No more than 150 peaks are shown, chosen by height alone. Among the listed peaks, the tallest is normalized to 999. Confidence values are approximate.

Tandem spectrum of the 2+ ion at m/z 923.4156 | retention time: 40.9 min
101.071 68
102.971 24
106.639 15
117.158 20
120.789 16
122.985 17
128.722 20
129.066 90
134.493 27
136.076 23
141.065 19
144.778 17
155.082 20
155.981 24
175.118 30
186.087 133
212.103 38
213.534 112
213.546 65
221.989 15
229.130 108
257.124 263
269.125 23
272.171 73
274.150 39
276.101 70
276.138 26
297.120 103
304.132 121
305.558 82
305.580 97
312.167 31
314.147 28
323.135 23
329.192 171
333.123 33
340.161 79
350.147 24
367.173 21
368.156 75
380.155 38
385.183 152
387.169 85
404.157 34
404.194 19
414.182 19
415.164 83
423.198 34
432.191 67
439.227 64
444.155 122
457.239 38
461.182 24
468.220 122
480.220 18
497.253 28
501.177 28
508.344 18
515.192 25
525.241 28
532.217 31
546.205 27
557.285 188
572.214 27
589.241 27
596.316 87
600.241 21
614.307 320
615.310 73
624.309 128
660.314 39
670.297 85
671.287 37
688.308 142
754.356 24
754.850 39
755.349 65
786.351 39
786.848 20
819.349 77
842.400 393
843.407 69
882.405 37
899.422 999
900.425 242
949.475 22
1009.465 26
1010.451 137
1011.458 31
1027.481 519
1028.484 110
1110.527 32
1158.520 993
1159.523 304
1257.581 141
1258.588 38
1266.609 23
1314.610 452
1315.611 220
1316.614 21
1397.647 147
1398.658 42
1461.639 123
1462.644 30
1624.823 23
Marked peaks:
175.118,y1 +R
272.171,y2 +P
329.192,y3 +G
557.285,y5 +PM
614.307,y6 +G
842.400,y8 +PM
899.422,y9 +G
1027.481,y10 +Q
1158.520,y11 +M
1257.581,y12 +V
1314.610,y13 +G
1461.639,y14 +M[Oxidation]
129.066,b2 +AG
186.087,b3 +G
257.124,b4 +A
385.183,b5 +Q
532.217,b6 +M[Oxidation]
589.241,b7 +G
688.308,b8 +V
819.349,b9 +M
312.167,y3-NH3
1010.451,y10-NH3
1397.647,y14-CH4SO
367.173,b5-H2O
368.156,b5-NH3
468.220,b6-CH4SO
515.192,b6-NH3
525.241,b7-CH4SO
572.214,b7-NH3
624.309,b8-CH4SO
670.297,b8-H2O
671.287,b8-NH3
755.349,b9-CH4SO
101.071,a2
229.130,a4
660.314,a8
155.082,int(GP)
276.101,int(QM[Oxidation])
304.132,int(M[Oxidation]GV)
314.147,int(GGAQ)
333.123,int(QM[Oxidation]G)
404.157,int(GAQM[Oxidation])
414.182,int(MQGP)
432.191,int(QM[Oxidation]GV)
615.310,y6+i
843.407,y8+i
900.425,y9+i
1011.458,y10-NH3+i
1028.484,y10+i
1159.523,y11+i
1258.588,y12+i
1315.611,y13+i
1316.614,y13+2i
1398.658,y14-CH4SO+i
1462.644,y14+i
What it could be:
  AGGAQM[Oxidation]GVMQGPMGPMGPR - near certain, 99%
Modified residues: oxidation on M6
Calculated mass: 1844.8154 Da
Mass error: +0.7 ppm
Matched intensity: 80%
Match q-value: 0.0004
Observed mass: 1844.817 Da

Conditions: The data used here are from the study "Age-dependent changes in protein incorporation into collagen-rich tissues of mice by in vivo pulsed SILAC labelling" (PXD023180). Organism: Mus musculus. Bone/cartilage: DTT/IAA, 4 M GuHCl, trypsin; plasma and cryomilled skin: urea/SDS extraction, methanol/chloroform precipitation, trypsin; C18 SPE. Nano-LC (50 cm EASY-Spray, 60 min gradient) on Orbitrap Fusion Lumos or Q Exactive HF. Sample conditions: treatment: pulsed SILAC heavy lysine diet. Protein cleavage by trypsin. Fragmentation method: HCD.